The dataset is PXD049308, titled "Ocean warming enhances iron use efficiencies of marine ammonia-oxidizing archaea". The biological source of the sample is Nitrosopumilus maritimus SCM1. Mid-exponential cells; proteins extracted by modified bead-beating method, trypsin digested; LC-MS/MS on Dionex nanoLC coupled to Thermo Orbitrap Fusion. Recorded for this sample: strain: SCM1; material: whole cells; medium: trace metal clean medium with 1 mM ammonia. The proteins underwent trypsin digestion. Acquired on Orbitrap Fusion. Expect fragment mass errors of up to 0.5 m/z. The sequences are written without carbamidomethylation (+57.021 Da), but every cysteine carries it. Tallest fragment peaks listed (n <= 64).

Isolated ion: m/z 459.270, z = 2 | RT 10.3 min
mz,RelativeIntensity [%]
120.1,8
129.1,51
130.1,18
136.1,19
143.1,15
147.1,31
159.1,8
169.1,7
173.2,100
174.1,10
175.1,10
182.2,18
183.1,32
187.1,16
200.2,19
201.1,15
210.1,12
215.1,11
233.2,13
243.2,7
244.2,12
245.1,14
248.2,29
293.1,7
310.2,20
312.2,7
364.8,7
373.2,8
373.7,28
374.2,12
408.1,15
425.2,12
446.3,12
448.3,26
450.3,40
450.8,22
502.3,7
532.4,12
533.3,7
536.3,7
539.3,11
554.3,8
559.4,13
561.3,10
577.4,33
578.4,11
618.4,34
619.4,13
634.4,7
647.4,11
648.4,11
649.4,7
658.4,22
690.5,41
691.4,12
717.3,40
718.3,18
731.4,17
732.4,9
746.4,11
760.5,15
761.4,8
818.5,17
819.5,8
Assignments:
129.1,y1-H2O
147.1,y1
200.2,a2
210.1,b2-H2O
248.2,y2
448.3,y4
450.3,p-H2O(2+)
539.3,b5-H2O
559.4,y5-H2O
577.4,y5
578.4,y5+i
690.5,y6
691.4,y6+i
Assignment: QVIESITK - 95%
Explained intensity: 30%
Cleavages seen: 5 of 7
Protein match: Phosphoesterase DHHA1 (Nmar_1509, A9A4V1)
Location: 257-264
Taxon: Nitrosopumilus maritimus
Neutral mass: 916.525 Da